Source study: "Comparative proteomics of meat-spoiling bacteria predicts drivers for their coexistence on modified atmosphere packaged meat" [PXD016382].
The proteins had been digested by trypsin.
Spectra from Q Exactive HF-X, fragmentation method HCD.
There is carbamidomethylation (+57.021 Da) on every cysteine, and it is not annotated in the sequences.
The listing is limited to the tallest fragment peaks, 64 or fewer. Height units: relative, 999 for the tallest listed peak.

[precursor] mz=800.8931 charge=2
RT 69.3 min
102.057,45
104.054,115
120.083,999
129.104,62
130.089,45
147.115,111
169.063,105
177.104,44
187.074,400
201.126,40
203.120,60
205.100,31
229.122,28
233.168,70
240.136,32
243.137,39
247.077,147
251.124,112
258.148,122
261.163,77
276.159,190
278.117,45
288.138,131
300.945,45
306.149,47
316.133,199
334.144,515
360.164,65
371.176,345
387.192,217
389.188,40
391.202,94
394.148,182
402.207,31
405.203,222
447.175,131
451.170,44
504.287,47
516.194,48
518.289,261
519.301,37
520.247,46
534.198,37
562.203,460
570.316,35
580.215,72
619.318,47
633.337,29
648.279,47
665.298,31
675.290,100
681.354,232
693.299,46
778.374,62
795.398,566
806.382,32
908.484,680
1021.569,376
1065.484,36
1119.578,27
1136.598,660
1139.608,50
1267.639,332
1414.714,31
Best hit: EGFMDLLNYLEEK (99%)
Formula: C72H109N15O24S
Monoisotopic mass: 1599.7491 Da
Matched intensity: 87%
Backbone bonds with an ion: 11 of 12
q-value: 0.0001
Protein: HAD family phosphatase (CKN69_11885, A0A2R8A176)
Protein positions: 91-103
Organism: Carnobacterium divergens
Measured neutral mass: 1599.772 Da
Stretches of unproven order: E1-G2
Interpreted peaks: a(1) 102.057 | immonium M 104.054 | immonium F 120.083 | y(1)-H2O 129.104 | y(1)-NH3 130.089 | y(1) 147.115 | b(2)-H2O 169.063 | int. GF-CO 177.104 | b(2) 187.074 | int. DL-CO 201.126 | int. GF 205.100 | int. DL 229.122 | int. LE 243.137 | int. MD 247.077 | y(2)-H2O 258.148 | y(2) 276.159 | int. NY 278.117 | a(3) 306.149 | b(3)-H2O 316.133 | b(3) 334.144 | int. MDL 360.164 | y(3)-H2O 387.192 | int. LNY 391.202 | int. FMD 394.148 | y(3) 405.203 | b(4)-H2O 447.175 | int. GFMD 451.170 | int. LLNY 504.287 | y(4) 518.289 | int. NYLE 520.247 | b(5)-H2O 562.203 | b(5) 580.215 | b(6)-H2O 675.290 | y(5) 681.354 | b(6) 693.299 | y(6)-NH3 778.374 | y(6) 795.398 | b(7) 806.382 | y(7) 908.484 | y(8) 1021.569 | b(9)-H2O 1065.484 | y(9)-NH3 1119.578 | y(9) 1136.598 | y(10) 1267.639 | y(11) 1414.714